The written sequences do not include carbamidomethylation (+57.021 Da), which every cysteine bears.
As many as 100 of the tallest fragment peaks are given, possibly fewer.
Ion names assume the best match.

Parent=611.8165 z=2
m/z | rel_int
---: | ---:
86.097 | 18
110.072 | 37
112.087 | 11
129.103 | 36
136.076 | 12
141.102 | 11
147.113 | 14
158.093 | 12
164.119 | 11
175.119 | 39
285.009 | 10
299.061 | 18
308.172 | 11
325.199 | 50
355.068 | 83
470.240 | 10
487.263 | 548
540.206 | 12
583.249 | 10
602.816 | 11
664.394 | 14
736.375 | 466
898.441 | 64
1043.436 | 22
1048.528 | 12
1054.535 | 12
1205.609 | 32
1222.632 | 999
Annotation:
1222.632	precursor+
487.263	y5+
736.375	b7+
898.441	y9+
325.199	b3+
175.119	y1+
158.093	y1-NH3+
1048.528	b11+
1054.535	y10+
602.816	precursor-H2O++
308.172	b3-NH3+
112.087	immonium R-NH3
141.102	a2+
470.240	y5-NH3+
Hits:
1. APRPQADPSAGR (90%)
Mods: none
Formula: C50H83N19O17
Theoretical neutral mass: 1221.6214 Da
Mass error: -2.4 ppm
Share of listed intensity explained: 87%
Cleavages seen: 4 of 11
Taxon: Mus musculus

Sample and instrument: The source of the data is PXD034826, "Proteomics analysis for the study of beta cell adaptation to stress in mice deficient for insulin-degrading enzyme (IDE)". The sample is from Mus musculus. Experimental condition: strain: NOD; material: pancreatic islets. For digestion, trypsin was used. The mass spectrometer was timsTOF. These are deconvoluted peaks, so an ion of higher charge, the precursor included, can appear at its 1+ m/z.